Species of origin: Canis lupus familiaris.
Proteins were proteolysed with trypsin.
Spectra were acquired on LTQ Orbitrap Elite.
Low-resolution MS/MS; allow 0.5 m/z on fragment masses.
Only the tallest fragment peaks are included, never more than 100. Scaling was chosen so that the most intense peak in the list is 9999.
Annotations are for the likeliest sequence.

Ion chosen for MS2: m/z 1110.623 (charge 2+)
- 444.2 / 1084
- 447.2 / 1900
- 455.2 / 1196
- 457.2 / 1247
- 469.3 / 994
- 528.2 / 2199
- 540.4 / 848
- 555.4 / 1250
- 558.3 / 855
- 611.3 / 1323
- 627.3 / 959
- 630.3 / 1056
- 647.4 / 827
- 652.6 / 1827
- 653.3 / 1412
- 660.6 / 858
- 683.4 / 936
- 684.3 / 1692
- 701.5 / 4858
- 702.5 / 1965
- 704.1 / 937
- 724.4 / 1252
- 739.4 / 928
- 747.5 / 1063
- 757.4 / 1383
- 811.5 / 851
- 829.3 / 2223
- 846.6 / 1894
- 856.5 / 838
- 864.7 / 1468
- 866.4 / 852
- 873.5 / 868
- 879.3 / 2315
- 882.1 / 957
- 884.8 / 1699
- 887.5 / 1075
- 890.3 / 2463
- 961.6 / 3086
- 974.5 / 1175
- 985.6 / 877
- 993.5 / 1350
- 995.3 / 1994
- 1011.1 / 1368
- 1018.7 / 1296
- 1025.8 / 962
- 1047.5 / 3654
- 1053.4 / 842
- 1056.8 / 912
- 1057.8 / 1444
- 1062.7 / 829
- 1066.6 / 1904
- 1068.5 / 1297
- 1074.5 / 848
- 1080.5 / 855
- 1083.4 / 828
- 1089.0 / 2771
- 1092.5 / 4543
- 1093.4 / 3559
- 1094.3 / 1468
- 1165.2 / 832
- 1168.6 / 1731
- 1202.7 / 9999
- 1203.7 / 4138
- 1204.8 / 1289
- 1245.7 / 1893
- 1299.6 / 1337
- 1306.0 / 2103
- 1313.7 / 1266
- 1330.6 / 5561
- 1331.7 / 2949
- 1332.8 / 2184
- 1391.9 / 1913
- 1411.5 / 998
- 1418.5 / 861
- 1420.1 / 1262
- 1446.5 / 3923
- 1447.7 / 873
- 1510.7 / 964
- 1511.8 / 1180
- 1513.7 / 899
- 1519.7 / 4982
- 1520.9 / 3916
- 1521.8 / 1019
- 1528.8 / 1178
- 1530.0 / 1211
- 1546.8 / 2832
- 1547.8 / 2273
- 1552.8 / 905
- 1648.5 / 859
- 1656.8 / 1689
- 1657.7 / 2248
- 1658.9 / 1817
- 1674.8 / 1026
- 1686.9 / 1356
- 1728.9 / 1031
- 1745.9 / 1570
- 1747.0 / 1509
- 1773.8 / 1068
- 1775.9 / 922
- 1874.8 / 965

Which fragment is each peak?
mz,ion
701.5,y6
829.3,y7 +K
1202.7,y10 +PIY
1330.6,y11 +K
1546.8,y13 +TD
1674.8,y14 +Q
1773.8,y15 +V
887.5,y15(2+)
447.2,b4
890.3,b8
1018.7,b9 +K
1391.9,b12 +PIY
1519.7,b13 +K
1745.9,b15 +PE
457.2,y4-H2O
684.3,y6-NH3
974.5,y8-H2O
1313.7,y11-NH3
528.2,b5-H2O
757.4,b7-H2O
1728.9,b15-NH3
873.5,b8-NH3 or b15(2+)
702.5,y6 isotope
1203.7,y10 isotope
1331.7,y11 isotope
1520.9,b13 isotope
1547.8,y13 isotope
1747.0,b15 isotope

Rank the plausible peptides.
SLVFVQTDKPIYKPEQTVK
Confidence: 0.99

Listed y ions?
y6, y7, y10, y11, y13, y14 and y15.